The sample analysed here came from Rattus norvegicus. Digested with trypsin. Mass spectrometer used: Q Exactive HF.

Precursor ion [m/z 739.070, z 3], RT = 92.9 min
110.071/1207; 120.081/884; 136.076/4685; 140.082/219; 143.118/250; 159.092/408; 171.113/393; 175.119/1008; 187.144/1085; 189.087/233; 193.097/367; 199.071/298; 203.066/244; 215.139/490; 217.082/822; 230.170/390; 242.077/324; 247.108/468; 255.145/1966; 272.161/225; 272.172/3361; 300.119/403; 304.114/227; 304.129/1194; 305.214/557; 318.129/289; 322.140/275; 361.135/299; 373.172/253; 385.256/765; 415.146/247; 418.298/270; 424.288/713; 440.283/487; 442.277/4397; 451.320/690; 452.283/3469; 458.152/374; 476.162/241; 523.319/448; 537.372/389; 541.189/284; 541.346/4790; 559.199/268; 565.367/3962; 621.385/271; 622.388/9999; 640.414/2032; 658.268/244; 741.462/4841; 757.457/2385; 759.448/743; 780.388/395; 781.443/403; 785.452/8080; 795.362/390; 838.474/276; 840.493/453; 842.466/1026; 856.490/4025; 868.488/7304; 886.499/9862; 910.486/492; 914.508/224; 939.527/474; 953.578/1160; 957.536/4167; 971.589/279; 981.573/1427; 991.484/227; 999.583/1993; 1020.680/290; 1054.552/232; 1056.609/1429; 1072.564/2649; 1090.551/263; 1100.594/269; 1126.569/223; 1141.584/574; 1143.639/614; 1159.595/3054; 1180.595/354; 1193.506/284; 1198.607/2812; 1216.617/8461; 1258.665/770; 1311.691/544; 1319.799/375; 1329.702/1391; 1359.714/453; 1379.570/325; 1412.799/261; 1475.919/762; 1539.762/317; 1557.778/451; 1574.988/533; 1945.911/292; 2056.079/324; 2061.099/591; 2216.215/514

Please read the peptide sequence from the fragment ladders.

The precursor sits at m/z 739.070 with charge 3+, so the neutral mass is 2214.188 Da.

y fragments, read from the C-terminus, starting with one water and one proton (19.018):
y1 175.119: +156.101 = R
y2 272.172: +97.053 = P
y3 385.256: +113.084 = L/I
y4 442.277: +57.021 = G
y5 541.346: +99.069 = V
y6 640.414: +99.068 = V
y7 741.462: +101.048 = T
y8 856.490: +115.028 = D
y9 957.536: +101.046 = T
y10 1072.564: +115.028 = D
y11 1159.595: +87.031 = S
y12 1216.617: +57.022 = G
y13 1329.702: +113.085 = L/I
Interval from the last y ion to the full peptide (MH+): 885.49 = a stretch that the mass alone does not identify

Starting from a proton (1.007), the b series reads from the N-terminus:
b1 452.283: +451.276 = F with the terminal +304.21
b2 565.367: +113.084 = L/I
b3 622.388: +57.021 = G
b4 785.452: +163.064 = Y
b5 886.499: +101.047 = T
b6 999.583: +113.084 = L/I
b7 1056.609: +57.026 = G
b8 1143.639: +87.030 = S
b9 1258.665: +115.026 = D
b10 1359.714: +101.049 = T

With a calculated mass of 2214.186 Da, [+304.2071]-FIGYTLGSDTDTVVGLPR is the matched peptide. The masses do not tell L from I, so that choice is not read from the ladders.

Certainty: 0.99
Labelled peaks: 622.39 [b3], 886.50 [b5], 1216.62 [y12], 785.45 [b4], 868.49 [b5-H2O], 741.46 [y7], 541.35 [y5], 136.08 [imm(Y)], 442.28 [y4], 957.54 [y9], 856.49 [y8], 565.37 [b2], 452.28 [b1], 272.17 [y2], 1159.60 [y11], 1198.61 [y12-H2O], 1072.56 [y10], 757.46 [a4], 640.41 [y6], 999.58 [b6], 255.15 [y2-NH3], 1056.61 [b7], 981.57 [b6-H2O], 1329.70 [y13], 304.13 [int GYT-H2O], 187.14 [int TL-CO], 175.12 [y1], 120.08 [imm(F)], 217.08 [int DT], 1258.67 [b9], 385.26 [y3], 424.29 [a1], 1143.64 [b8], 1141.58 [y11-H2O], 305.21 [cleaved tag], 1311.69 [y13-H2O], 215.14 [int TL], 939.53 [y9-H2O], 1359.71 [b10], 1557.78 [b12-H2O], 300.12 [int TDT-H2O], 171.11 [int IG], 537.37 [a2], 361.14 [int GSDT], 199.07 [int DT-H2O], 318.13 [int TDT], 971.59 [a6], 838.47 [y8-H2O], 322.14 [int GYT], 373.17 [int LGSD], 143.12 [int IG-CO], 203.07 [int SD], 189.09 [int DT-CO], 1054.55 [y10-H2O], 304.11 [int SDT], 272.16 [int TLG]